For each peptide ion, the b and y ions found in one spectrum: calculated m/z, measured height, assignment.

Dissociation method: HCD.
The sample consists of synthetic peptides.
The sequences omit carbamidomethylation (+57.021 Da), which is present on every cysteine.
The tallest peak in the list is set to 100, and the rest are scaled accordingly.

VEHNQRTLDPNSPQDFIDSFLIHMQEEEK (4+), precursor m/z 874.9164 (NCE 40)
147.113 28 y(1)
229.118 20 b(2)
276.155 18 y(2)
366.177 28 b(3)
382.694 3 b(6)^2
405.198 12 y(3)
433.217 52 b(7)^2
435.217 3 y(10)^3
465.703 17 y(7)^2
480.220 15 b(4)
534.241 15 y(4)
547.273 49 b(9)^2
595.799 7 b(10)^2
608.279 6 b(5)
652.821 20 b(11)^2
662.299 20 y(5)
696.337 23 b(12)^2
753.351 7 y(12)^2
764.380 11 b(6)
793.340 44 y(6)
865.427 45 b(7)
866.406 38 b(15)^2
930.399 68 y(7)
978.512 15 b(8)
996.482 4 b(17)^2
1043.483 22 y(8)
1044.496 11 y(26)^3
1053.996 4 b(18)^2
1093.538 100 b(9)
1156.567 11 y(9)
1303.635 5 y(10)
1304.634 12 b(11)
1390.667 4 y(11)
1391.666 10 b(12)
1505.694 12 y(12)
1618.778 7 y(13)

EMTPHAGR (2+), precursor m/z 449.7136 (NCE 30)
175.119 31 y(1)
220.622 33 y(4)^2
261.090 20 b(2)
269.148 69 y(5)^2
303.178 28 y(3)
319.672 11 y(6)^2
440.236 29 y(4)
537.289 100 y(5)
638.337 42 y(6)

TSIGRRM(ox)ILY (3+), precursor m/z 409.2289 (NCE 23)
182.081 19 y(1)
189.087 12 b(2)
295.165 1 y(2)
409.719 4 b(7)^2
462.758 23 y(7)^2
466.261 10 b(8)^2
519.300 83 y(8)^2
522.803 37 b(9)^2
562.816 100 y(9)^2

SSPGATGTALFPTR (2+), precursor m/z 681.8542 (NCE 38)
175.071 13 b(2)
175.119 91 y(1)
272.124 11 b(3)
329.146 16 b(4)
373.219 55 y(3)
520.288 39 y(4)
594.822 22 y(12)^2
633.372 40 y(5)
704.409 52 y(6)
805.457 40 y(7)
862.478 96 y(8)
963.526 95 y(9)
1034.563 40 y(10)
1091.584 100 y(11)
1188.637 18 y(12)

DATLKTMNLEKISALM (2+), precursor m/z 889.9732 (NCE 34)
150.058 12 y(1)
187.071 25 b(2)
263.142 30 y(2)
288.119 100 b(3)
401.203 22 b(4)
494.760 3 b(9)^2
529.298 14 b(5)
623.329 7 b(11)^2
630.346 30 b(6)
662.391 17 y(6)
679.871 29 b(12)^2
689.875 9 y(12)^2
723.387 16 b(13)^2
758.906 20 b(14)^2
761.386 14 b(7)
791.433 7 y(7)
815.448 9 b(15)^2
832.460 4 y(15)^2
875.429 21 b(8)
904.517 4 y(8)
988.513 28 b(9)
1018.560 5 y(9)
1117.556 38 b(10)
1149.601 6 y(10)
1245.651 14 b(11)
1250.648 9 y(11)
1378.743 7 y(12)

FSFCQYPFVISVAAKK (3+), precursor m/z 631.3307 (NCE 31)
147.113 16 y(1)
235.108 26 b(2)
275.208 14 y(2)
302.195 3 y(6)^2
346.245 14 y(3)
358.737 10 y(7)^2
382.176 2 b(3)
408.271 3 y(8)^2
417.282 28 y(4)
516.350 23 y(5)
530.332 30 y(10)^2
542.207 6 b(4)
603.382 98 y(6)
611.863 23 y(11)^2
670.265 22 b(5)
675.893 6 y(12)^2
716.466 100 y(7)
755.908 19 y(13)^2
815.535 47 y(8)
829.442 11 y(14)^2
833.329 47 b(6)
872.958 8 y(15)^2
930.381 7 b(7)
962.603 25 y(9)
1059.656 97 y(10)
1077.450 25 b(8)
1176.518 7 b(9)
1222.719 17 y(11)
1350.778 3 y(12)

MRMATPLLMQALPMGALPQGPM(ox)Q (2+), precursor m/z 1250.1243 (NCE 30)
147.076 1 y(1)
288.149 1 b(2)
294.112 6 y(2)
391.165 22 y(3)
419.189 1 b(3)
448.186 31 y(4)
490.226 2 b(4)
576.245 3 y(5)
591.274 7 b(5)
622.819 1 b(11)^2
673.297 100 y(6)
679.361 1 b(12)^2
688.327 1 b(6)
786.381 8 y(7)
793.408 1 b(14)^2
801.411 3 b(7)
821.919 1 b(15)^2
857.419 1 y(8)
857.437 1 b(16)^2
913.979 1 b(17)^2
914.495 5 b(8)
1026.535 1 b(19)^2
1045.536 4 b(9)
1142.533 12 y(11)
1173.594 3 b(10)
1244.631 5 b(11)
1255.617 1 y(12)
1357.715 21 b(12)
1454.768 1 b(13)
1585.808 1 b(14)
1642.830 1 b(15)
1713.867 2 b(16)
1826.951 13 b(17)

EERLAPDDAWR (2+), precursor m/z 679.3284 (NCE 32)
175.119 57 y(1)
259.092 2 b(2)
361.198 3 y(2)
415.194 18 b(3)
432.235 100 y(3)
463.714 2 b(8)^2
528.278 3 b(4)
547.262 60 y(4)
550.286 33 y(9)^2
599.315 13 b(5)
614.807 90 y(10)^2
696.367 3 b(6)
759.342 52 y(6)
811.394 48 b(7)
830.379 32 y(7)
926.421 84 b(8)
943.463 30 y(8)
997.458 24 b(9)
1183.538 12 b(10)

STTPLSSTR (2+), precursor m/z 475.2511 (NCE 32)
175.119 7 y(1)
189.087 7 b(2)
276.167 2 y(2)
282.161 1 y(5)^2
290.135 1 b(3)
330.687 40 y(6)^2
363.199 8 y(3)
381.211 6 y(7)^2
450.231 46 y(4)
563.315 30 y(5)
587.304 1 b(6)
660.367 100 y(6)
761.415 16 y(7)
862.463 1 y(8)

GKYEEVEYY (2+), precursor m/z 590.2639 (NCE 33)
182.081 100 y(1)
186.124 13 b(2)
345.145 47 y(2)
349.187 8 b(3)
353.674 1 b(6)^2
474.187 1 y(3)
478.230 13 b(4)
607.272 17 b(5)
706.341 21 b(6)
835.383 27 b(7)
998.447 8 b(8)

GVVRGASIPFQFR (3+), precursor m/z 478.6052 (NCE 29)
157.097 1 b(2)
175.119 4 y(1)
299.161 1 y(4)^2
314.182 2 b(7)^2
322.187 4 y(2)
347.687 100 y(5)^2
370.724 1 b(8)^2
404.229 1 y(6)^2
412.267 1 b(4)
419.251 1 b(9)^2
450.246 23 y(3)
540.325 3 b(6)
589.825 1 y(10)^2
597.314 34 y(4)
627.357 60 b(7)
639.359 6 y(11)^2
694.367 97 y(5)
740.441 46 b(8)
894.483 1 y(7)